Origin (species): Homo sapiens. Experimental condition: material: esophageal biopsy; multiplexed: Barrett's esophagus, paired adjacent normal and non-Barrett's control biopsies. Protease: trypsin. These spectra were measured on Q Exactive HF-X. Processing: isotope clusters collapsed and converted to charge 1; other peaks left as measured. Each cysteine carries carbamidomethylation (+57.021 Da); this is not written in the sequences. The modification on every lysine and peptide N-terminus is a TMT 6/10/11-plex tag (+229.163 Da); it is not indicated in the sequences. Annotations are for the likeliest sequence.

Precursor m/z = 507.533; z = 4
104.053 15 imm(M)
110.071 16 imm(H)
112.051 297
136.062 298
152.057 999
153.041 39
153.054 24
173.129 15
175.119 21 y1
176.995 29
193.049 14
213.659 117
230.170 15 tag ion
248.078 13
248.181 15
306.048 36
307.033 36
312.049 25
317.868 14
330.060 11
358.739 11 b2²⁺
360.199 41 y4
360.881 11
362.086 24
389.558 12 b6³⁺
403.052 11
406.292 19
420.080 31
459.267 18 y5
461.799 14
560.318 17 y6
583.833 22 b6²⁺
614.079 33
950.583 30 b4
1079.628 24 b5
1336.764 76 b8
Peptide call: KEPHESLGMTVAGGR [90%]
Mods: only the fixed ones
Chemical formula: C81[13C]8H149N23[15N]2O26S
Matched intensity: 13%
Taxon: Homo sapiens
Observed mass: 2026.103 Da
Order taken from the database: K1-E2, P3-H4, L7-G8, A12-G14